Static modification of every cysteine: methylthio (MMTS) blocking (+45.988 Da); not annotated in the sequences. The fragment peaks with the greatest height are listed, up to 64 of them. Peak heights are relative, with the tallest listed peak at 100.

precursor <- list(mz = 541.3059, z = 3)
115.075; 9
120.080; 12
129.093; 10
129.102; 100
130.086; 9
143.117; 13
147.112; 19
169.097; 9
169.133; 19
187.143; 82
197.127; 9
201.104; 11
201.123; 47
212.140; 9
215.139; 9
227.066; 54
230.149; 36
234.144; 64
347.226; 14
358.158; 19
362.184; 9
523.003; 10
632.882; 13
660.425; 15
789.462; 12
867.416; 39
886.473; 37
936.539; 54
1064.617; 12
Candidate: (ac)-SDLVTKFESLIISK [99%]
Mods: acetylation on the N-terminus; Theoretical neutral mass: 1620.8974 Da; Error: -1.0 ppm; Intensity explained: 52%; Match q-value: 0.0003; Measured neutral mass: 1620.896 Da; Stretches of unproven order: S1-L3, V4-T5, S9-I11
Ions assigned: 147.112 [y1 +K], 234.144 [y2 +S], 347.226 [y3 +I], 660.425 [y6 +SLI], 789.462 [y7 +E], 936.539 [y8 +F], 1064.617 [y9 +K], 632.882 [y11++ +VT], 358.158 [b3 +(ac)-SDL], 129.102 [y1-H2O], 130.086 [y1-NH3], 227.066 [b2-H2O], 120.080 [immonium F]

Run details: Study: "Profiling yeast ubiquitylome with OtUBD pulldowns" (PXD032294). Origin (species): Saccharomyces cerevisiae. Proteins were proteolysed with trypsin. Instrument for these spectra: Q Exactive.